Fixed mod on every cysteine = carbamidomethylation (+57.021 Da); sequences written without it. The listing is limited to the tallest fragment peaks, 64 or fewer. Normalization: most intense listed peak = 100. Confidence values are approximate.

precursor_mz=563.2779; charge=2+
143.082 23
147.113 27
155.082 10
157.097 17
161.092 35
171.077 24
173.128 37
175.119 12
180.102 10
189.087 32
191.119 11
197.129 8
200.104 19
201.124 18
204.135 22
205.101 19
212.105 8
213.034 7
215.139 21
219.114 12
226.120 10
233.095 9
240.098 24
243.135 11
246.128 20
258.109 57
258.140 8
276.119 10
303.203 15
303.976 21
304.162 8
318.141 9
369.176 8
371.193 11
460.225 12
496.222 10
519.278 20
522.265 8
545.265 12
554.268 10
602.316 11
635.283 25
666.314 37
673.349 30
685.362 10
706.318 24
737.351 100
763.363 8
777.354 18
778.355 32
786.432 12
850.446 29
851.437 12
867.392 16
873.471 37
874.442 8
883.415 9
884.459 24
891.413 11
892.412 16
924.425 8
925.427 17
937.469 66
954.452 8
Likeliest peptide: STSLAM(+15.99)SEVGK
Certainty: 99%
Monoisotopic mass: 1124.5383 Da; Matched intensity: 52%; Cleavages seen: 8 of 10; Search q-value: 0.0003; Residues whose order the peaks leave open: S1-T2, S7-E8
Peaks accounted for:
* 737.351 = y7
* 937.469 = y9
* 258.109 = b3-H2O
* 873.471 = y9-CH4SO
* 666.314 = y6
* 173.128 = int SL-CO
* 161.092 = a2
* 189.087 = b2
* 673.349 = y7-CH4SO
* 147.113 = y1
* 171.077 = b2-H2O
* 204.135 = y2
* 519.278 = y5
* 201.124 = int SL
* 157.097 = int VG
* 303.203 = y3
* 786.432 = y8-CH4SO
* 371.193 = b4-H2O
* 602.316 = y6-CH4SO
* 276.119 = b3
* 554.268 = parent-H2O^2+
* 369.176 = y7^2+

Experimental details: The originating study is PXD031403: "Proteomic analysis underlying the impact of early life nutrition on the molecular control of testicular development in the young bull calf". The sample was taken from Bos taurus. Holstein bull calves were fed a high or moderate plane of nutrition for the first 12 weeks of life. Testes parenchyma proteomes were compared to see how early life nutrition affects testicular development. The protein sample was treated with trypsin for digestion. The peptide ions were fragmented by HCD; the mass spectrometer was Q Exactive.